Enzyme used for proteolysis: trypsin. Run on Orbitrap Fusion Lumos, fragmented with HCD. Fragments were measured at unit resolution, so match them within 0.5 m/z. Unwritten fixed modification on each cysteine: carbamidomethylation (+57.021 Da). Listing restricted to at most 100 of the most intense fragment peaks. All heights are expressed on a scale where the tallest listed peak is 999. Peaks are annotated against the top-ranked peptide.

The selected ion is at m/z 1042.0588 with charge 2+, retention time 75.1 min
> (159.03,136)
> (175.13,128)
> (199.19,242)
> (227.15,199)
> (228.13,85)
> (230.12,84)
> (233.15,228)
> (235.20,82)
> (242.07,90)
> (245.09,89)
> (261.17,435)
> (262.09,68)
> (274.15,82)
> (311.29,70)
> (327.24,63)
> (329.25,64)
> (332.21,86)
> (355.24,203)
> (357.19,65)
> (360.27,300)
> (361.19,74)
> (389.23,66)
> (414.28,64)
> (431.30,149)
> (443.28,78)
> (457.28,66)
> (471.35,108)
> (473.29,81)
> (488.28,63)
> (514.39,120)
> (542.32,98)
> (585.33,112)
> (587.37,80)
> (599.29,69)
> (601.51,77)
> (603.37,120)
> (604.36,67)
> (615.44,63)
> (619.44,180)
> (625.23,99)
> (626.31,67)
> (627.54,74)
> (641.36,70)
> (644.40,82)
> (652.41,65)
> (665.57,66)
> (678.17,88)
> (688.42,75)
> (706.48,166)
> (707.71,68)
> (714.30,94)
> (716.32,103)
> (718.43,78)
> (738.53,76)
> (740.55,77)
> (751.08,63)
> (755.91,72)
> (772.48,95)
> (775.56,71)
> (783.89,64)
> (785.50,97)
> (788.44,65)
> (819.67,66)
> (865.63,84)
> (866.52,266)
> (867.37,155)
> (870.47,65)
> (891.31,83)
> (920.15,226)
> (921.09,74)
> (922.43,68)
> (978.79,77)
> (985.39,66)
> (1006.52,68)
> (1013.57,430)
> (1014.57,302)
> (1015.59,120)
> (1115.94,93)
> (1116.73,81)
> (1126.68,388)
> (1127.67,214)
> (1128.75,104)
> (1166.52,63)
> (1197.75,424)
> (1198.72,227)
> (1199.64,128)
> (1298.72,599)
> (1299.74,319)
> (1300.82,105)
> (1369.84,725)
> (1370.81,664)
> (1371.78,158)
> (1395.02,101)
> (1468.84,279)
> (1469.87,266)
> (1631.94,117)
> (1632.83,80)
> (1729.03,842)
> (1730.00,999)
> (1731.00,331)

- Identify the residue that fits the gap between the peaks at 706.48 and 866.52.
  The difference is 160.04, which corresponds to cysteine (C) with carbamidomethylation, residue mass 160.03.

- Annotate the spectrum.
  175.13 (y1 +R); 274.15 (y2 +V); 619.44 (y5 +PTF); 706.48 (y6 +S); 866.52 (y7 +C); 1013.57 (y8 +F); 1126.68 (y9 +L); 1197.75 (y10 +A); 599.29 (y10^2+); 1298.72 (y11 +T); 1369.84 (y12 +A); 1468.84 (y13 +V); 1631.94 (y14 +Y); 1729.03 (y15 +P); 227.15 (b2 +LL); 355.24 (b3 +Q); 615.44 (b5 +PY); 785.50 (b7 +VA); 601.51 (y5-H2O); 688.42 (y6-H2O); 920.15 (y16-H2O^2+); 199.19 (a2); 327.24 (a3); 587.37 (a5); 867.37 (y7 M+1); 1014.57 (y8 M+1); 1127.67 (y9 M+1); 1198.72 (y10 M+1); 1299.74 (y11 M+1); 1370.81 (y12 M+1); 1469.87 (y13 M+1); 1632.83 (y14 M+1); 1730.00 (y15 M+1)

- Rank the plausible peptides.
  LLQPYVATALFCSPTFVR
Probability: 99%

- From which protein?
  Uncharacterized protein (Tb08.26A17.330, Q57XE3), residues 201 to 218.

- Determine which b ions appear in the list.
  b2, b3, b5 and b7.

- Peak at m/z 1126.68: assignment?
  The ion y9 accounts for m/z 1126.68: the last 9 residues (LFCSPTFVR), charge 1+.